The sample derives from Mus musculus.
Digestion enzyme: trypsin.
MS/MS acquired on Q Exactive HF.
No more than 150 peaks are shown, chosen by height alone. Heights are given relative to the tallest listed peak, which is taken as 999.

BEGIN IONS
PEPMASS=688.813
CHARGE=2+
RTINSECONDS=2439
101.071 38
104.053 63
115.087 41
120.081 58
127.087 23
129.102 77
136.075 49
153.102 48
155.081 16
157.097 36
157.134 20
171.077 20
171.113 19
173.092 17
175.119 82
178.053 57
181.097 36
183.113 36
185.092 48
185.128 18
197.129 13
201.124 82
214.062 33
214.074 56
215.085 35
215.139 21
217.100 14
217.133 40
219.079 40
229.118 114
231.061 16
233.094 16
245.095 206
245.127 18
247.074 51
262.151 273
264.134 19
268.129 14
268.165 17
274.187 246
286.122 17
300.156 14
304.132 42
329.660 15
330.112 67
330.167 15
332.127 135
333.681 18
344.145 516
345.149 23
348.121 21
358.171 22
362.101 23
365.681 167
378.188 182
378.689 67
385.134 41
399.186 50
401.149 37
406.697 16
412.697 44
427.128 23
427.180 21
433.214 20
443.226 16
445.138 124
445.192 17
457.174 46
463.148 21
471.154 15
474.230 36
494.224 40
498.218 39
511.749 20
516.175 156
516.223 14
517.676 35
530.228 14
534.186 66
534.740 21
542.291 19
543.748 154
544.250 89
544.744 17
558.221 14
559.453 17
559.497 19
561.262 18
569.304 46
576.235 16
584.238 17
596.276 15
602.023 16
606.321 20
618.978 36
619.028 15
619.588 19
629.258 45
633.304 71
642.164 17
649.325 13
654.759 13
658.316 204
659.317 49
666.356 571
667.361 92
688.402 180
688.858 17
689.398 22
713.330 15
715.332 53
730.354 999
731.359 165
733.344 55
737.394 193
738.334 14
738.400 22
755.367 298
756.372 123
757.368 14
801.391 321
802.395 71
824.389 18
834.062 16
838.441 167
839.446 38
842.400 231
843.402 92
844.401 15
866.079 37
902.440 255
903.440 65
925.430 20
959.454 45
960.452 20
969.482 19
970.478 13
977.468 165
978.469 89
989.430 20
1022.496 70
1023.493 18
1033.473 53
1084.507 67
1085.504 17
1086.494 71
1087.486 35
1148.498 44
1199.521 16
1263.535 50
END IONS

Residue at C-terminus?
R = arginine.

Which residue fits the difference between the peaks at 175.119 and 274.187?
The residue matching the gap of 99.068 is valine (V), residue mass 99.068.

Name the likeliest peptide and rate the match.
  IDDMTAPPM(ox)DVR (prob. 0.99)

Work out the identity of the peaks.
175.119 (y1); 274.187 (y2); 633.304 (y5); 730.354 (y6); 365.681 (y6²⁺); 801.391 (y7); 902.440 (y8); 1033.473 (y9); 1148.498 (y10); 1263.535 (y11); 229.118 (b2); 344.145 (b3); 576.235 (b5); 569.304 (y5-CH4SO); 666.356 (y6-CH4SO); 713.330 (y6-NH3); 333.681 (y6-CH4SO²⁺); 737.394 (y7-CH4SO); 838.441 (y8-CH4SO); 969.482 (y9-CH4SO); 1084.507 (y10-CH4SO); 457.174 (b4-H2O); 558.221 (b5-H2O); 629.258 (b6-H2O); 201.124 (a2); 286.122 (MTA-H2O internal); 304.132 (MTA internal); 330.112 (DMT-H2O internal); 348.121 (DMT internal); 362.101 (DDM internal); 463.148 (DDMT internal); 104.053 (imm(M)); 345.149 (b3 isotope); 667.361 (y6-CH4SO isotope); 731.359 (y6 isotope); 738.400 (y7-CH4SO isotope); 802.395 (y7 isotope); 839.446 (y8-CH4SO isotope); 903.440 (y8 isotope); 970.478 (y9-CH4SO isotope); 1085.504 (y10-CH4SO isotope)

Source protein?
Replication protein A 32 kDa subunit (Rpa2, Q62193), residues 94 to 105.